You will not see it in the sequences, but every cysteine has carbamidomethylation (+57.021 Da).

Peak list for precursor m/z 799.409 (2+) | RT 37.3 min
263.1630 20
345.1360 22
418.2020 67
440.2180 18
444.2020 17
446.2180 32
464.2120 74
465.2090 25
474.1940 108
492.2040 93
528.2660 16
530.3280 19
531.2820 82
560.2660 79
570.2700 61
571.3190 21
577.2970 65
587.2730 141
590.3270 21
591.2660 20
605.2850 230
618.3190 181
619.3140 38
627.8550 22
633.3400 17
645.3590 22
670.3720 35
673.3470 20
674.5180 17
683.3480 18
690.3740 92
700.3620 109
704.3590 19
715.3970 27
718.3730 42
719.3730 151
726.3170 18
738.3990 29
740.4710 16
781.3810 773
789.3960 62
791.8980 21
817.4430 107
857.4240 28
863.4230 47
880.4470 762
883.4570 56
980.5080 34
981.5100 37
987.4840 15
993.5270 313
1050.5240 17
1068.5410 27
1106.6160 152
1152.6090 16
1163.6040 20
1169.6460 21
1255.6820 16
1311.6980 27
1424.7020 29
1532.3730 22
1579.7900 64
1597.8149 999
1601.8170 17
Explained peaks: [(345.1360, "b4"), (418.2020, "y3"), (464.2120, "a5"), (474.1940, "b5-H2O"), (492.2040, "b5"), (531.2820, "y4"), (577.2970, "a6"), (587.2730, "b6-H2O"), (605.2850, "b6"), (618.3190, "y5"), (690.3740, "a7"), (700.3620, "b7-H2O"), (718.3730, "b7"), (781.3810, "y6"), (817.4430, "b8"), (863.4230, "y7-NH3"), (880.4470, "y7"), (980.5080, "b9"), (981.5100, "b9 M+1"), (993.5270, "y8"), (1106.6160, "y9"), (1597.8149, "precursor")]
Call: TGEGFLLVYSIENR (secure, 99%)
Modifications: none | Elemental formula: C72H112N18O23 | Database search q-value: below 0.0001 | Protein match: Ras-domain-containing protein (PDIGIT_LOCUS15299, A0A9W4XX78) | Precursor neutral mass: 1596.803 Da | Order not fixed by the main ion series: T1-G4, E12-R14

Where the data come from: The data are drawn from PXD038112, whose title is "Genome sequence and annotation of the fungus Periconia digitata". Taxon: Periconia digitata. Enzyme used for proteolysis: trypsin. Run on timsTOF Pro.